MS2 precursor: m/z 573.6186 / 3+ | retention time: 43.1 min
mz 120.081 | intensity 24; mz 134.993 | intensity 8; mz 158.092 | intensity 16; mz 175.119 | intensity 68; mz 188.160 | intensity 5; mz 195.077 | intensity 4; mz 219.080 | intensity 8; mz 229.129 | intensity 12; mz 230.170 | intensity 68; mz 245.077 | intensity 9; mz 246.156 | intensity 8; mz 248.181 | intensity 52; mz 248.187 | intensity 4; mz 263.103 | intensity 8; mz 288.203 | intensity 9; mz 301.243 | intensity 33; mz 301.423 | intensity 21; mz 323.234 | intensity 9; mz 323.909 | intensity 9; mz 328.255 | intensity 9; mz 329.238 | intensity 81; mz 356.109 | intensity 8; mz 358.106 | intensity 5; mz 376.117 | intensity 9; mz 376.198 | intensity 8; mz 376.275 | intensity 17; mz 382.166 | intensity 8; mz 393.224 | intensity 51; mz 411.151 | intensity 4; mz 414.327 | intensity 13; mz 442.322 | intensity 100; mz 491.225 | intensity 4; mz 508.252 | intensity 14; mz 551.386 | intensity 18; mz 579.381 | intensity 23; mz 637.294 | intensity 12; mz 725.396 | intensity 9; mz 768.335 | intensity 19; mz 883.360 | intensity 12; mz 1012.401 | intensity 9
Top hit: [TMT6plex]-VLHQEDMEDFAR
Estimated probability: 99%
Mods: a TMT 6/10/11-plex tag on the N-terminus
Molecular formula: C71[13C]4H116N19[15N]O24S
Calculated monoisotopic mass: 1717.8297 Da
Share of listed intensity explained: 77%
Bonds covered: 11 of 11
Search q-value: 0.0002
From protein: Cilia- and flagella-associated protein 53 (Cfap53, Q9D439)
Organism: Mus musculus
Residues whose order the peaks leave open: none
Ions assigned:
mz,ion
442.322,b2
329.238,b1
175.119,y1
230.170,whole tag
393.224,y3
301.243,a1
120.081,F immonium
579.381,b3
768.335,y6
551.386,a3
158.092,y1-NH3
508.252,y4
414.327,a2
637.294,y5
883.360,y7
229.129,y2-NH3
1012.401,y8
245.077,internal-ED
376.117,internal-EDM
246.156,y2
263.103,internal-DF
376.198,y3-NH3
358.106,internal-EDM-H2O
491.225,y4-NH3

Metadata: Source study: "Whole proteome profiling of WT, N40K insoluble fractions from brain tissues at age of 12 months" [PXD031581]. Sample origin: Mus musculus. Digestion enzyme: trypsin. Data were collected with HCD fragmentation on Q Exactive HF.